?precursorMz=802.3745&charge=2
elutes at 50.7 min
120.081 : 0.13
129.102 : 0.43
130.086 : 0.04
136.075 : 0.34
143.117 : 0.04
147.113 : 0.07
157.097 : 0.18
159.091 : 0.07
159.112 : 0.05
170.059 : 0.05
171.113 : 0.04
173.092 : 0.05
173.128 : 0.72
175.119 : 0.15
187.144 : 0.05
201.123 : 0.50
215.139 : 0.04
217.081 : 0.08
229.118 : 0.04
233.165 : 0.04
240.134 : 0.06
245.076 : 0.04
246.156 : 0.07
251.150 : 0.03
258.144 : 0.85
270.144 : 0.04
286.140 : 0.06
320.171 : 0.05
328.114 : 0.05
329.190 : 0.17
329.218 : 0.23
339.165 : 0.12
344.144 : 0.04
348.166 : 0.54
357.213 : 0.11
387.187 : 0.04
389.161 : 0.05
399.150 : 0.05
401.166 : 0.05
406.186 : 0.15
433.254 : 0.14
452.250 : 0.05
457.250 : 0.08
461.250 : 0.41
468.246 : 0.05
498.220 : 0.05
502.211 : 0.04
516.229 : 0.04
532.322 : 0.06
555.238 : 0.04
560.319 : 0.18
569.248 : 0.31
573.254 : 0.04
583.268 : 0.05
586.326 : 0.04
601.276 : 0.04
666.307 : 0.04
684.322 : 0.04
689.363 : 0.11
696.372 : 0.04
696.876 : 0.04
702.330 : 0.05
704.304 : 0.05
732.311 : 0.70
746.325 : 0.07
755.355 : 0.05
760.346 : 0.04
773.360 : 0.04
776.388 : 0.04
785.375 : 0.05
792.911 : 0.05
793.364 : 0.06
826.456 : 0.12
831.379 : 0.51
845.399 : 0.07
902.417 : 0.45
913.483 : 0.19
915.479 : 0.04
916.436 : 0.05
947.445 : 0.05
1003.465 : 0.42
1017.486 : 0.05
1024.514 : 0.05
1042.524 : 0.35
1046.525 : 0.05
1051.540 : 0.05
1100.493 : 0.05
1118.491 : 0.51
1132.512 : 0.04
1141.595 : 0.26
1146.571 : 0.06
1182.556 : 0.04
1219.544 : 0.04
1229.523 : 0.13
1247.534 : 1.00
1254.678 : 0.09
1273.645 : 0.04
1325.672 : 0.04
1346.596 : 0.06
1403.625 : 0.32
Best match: LRSEDTAVYYC(cam)AR
Estimated probability: 75%
Other possibilities: LSREDTAVYYC(cam)AR (15%)
Observed mass: 1602.734 Da
Ion assignments (first sequence):
ion	m/z
Y immonium	136.075
y1	175.119
y2	246.156
DTAV internal	387.187
y3-NH3	389.161
y3	406.186
y4	569.248
y5	732.311
y6	831.379
y7	902.417
y8	1003.465
y9	1118.491
y10-H2O	1229.523
y10	1247.534

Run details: Material from Homo sapiens was analysed. The sample: material: serum antibodies; extract: desmoglein affinity column unbound fraction; method: LC-MS/MS, Q Exactive Plus. MS/MS fragmentation: HCD.